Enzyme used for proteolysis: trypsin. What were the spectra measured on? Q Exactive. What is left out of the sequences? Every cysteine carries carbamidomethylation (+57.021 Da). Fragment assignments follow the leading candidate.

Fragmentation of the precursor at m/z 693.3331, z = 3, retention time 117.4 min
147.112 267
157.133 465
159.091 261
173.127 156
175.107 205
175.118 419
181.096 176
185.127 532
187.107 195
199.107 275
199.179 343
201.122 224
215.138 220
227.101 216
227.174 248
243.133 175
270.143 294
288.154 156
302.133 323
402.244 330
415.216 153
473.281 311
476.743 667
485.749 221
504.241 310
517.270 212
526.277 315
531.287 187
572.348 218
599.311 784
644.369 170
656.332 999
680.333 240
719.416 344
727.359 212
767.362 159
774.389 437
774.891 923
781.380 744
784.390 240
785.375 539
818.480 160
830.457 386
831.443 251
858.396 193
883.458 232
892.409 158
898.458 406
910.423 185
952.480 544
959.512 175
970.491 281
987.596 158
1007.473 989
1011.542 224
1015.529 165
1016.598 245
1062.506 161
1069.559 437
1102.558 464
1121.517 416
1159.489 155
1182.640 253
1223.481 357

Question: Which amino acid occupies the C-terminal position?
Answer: R, arginine.

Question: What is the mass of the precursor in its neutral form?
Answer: 2076.977 Da, calculated as (m/z − 1.00728) × 3.

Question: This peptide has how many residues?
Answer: 18 residues long.

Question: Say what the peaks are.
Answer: 175.118 = y1 +R; 402.244 = y3 +NI; 517.270 = y4 +D; 680.333 = y5 +Y; 781.380 = y6 +T; 910.423 = y7 +E; 1007.473 = y8 +P; 504.241 = y8++; 1121.517 = y9 +N; 185.127 = b2 +IA; 727.359 = b7; 858.396 = b8 +M; 892.409 = y7-H2O; 157.133 = a2

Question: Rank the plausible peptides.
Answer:
- IAEELGNMVNPETYDNIR, 0.99

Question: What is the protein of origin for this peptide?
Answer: Receptor-interacting serine/threonine-protein kinase 3-like (LOC115586810, A0A671YB67), residues 483 to 500.

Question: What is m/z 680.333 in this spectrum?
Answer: The identity of the m/z 680.333 peak is y5: the last 5 residues (YDNIR), charge 1+.